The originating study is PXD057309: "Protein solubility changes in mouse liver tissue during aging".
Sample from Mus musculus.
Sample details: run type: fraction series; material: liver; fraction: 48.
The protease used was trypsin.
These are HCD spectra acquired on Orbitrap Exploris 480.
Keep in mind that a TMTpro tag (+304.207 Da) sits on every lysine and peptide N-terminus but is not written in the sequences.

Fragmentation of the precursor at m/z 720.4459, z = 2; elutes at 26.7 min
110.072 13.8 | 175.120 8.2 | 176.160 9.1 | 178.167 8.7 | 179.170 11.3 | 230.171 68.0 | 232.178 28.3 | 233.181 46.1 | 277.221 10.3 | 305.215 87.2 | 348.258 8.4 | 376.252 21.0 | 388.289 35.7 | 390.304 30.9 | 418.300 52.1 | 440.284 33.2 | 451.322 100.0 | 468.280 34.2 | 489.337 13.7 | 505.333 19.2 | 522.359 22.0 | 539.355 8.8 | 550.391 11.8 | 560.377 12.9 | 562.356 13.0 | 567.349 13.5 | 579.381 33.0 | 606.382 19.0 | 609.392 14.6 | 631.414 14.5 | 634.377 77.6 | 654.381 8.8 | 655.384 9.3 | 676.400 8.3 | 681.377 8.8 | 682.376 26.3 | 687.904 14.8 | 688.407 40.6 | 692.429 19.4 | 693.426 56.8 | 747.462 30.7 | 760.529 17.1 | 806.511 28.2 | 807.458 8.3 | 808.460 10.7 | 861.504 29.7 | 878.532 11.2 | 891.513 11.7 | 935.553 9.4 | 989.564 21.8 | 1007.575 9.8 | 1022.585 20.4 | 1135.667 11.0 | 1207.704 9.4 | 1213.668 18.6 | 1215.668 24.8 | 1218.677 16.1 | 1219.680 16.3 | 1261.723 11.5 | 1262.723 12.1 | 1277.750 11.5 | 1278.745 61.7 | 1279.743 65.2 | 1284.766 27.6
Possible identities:
1. LSELNQK (0.99)
Mods: only the fixed ones
Theoretical neutral mass: 1438.8641 Da
Intensity explained: 43%
Protein: Spectrin alpha chain, non-erythrocytic 1 (Sptan1, P16546)
Fragment assignments: 305.215 tag ion; 390.304 a1; 418.300 b1; 451.322 y1; 468.280 y5(2+); 505.333 b2; 562.356 y2-17; 579.381 y2; 606.382 a3; 634.377 b3; 676.400 y3-17; 693.426 y3; 747.462 b4; 806.511 y4; 861.504 b5; 935.553 y5; 989.564 b6; 1022.585 y6